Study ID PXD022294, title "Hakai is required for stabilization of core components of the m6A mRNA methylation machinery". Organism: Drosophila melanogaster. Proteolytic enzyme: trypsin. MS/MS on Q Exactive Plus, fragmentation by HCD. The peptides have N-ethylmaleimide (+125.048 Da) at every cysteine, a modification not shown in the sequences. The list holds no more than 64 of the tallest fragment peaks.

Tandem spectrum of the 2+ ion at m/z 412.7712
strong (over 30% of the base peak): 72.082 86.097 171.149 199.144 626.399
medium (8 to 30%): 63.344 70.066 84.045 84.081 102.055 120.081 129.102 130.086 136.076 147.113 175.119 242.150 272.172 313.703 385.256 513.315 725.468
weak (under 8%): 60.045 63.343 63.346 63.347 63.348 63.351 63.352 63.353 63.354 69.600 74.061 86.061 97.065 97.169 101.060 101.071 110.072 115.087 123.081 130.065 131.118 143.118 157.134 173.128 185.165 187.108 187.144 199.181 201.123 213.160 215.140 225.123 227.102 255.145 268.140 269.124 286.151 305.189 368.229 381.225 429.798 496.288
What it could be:
1. VVLQLPR, 0.99
Modified residues: none; Chemical formula: C38H69N11O9; Theoretical neutral mass: 823.5280 Da; Bonds covered: 6 of 6; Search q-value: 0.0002; Observed mass: 823.528 Da; Stretches of unproven order: none
Ion assignments: 70.066: imm(P) | 72.082: imm(V) | 84.045: imm(Q-17) | 86.097: imm(L/I) | 101.071: imm(Q) | 171.149: a2 | 175.119: y1 | 185.165: internal VL-28 | 199.144: b2 | 213.160: internal VL | 242.150: internal LQ | 255.145: y2-17 | 272.172: y2 | 305.189: y5-17(2+) | 313.703: y5(2+) | 368.229: y3-17 | 385.256: y3 | 496.288: y4-17 | 513.315: y4 | 626.399: y5 | 725.468: y6